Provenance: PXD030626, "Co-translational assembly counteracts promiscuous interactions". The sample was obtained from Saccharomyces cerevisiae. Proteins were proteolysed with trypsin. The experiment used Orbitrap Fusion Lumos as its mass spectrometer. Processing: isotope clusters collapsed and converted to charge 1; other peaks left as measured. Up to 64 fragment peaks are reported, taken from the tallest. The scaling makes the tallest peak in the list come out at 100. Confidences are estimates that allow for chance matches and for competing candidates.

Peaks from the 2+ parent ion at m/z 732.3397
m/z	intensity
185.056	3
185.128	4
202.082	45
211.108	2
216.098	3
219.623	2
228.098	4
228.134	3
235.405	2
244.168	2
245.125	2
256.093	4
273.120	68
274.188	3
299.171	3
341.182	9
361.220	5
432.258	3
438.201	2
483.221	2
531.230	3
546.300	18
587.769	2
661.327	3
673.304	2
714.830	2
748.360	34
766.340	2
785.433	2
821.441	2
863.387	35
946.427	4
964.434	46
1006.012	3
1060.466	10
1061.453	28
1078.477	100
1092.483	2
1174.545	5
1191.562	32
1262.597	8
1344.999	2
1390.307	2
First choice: SNALNTDSDNASVR
Confidence in the match: 99%
Molecular formula: C56H94N20O26 | Mass error: +0.0 ppm | Share of listed intensity explained: 92% | Bond coverage: 11 of 13 | Taxon: Saccharomyces cerevisiae | Neutral mass: 1462.665 Da | Stretches of unproven order: S1-N2, V13-R14
Peak identities: y10 (1078.477), b3 (273.120), y9 (964.434), b2 (202.082), y8 (863.387), y7 (748.360), y11 (1191.562), y10-NH3 (1061.453), y5 (546.300), y10-H2O (1060.466), y12 (1262.597), y3 (361.220), y11-NH3 (1174.545), internal-AL (185.128), y9-H2O (946.427), b3-NH3 (256.093), internal-NT (216.098), b2-NH3 (185.056), y4 (432.258), y6 (661.327), y2 (274.188), internal-LN (228.134), internal-NAL (299.171), y10-NH3++ (531.230), b5-NH3 (483.221), a3 (245.125), y11-NH3++ (587.769)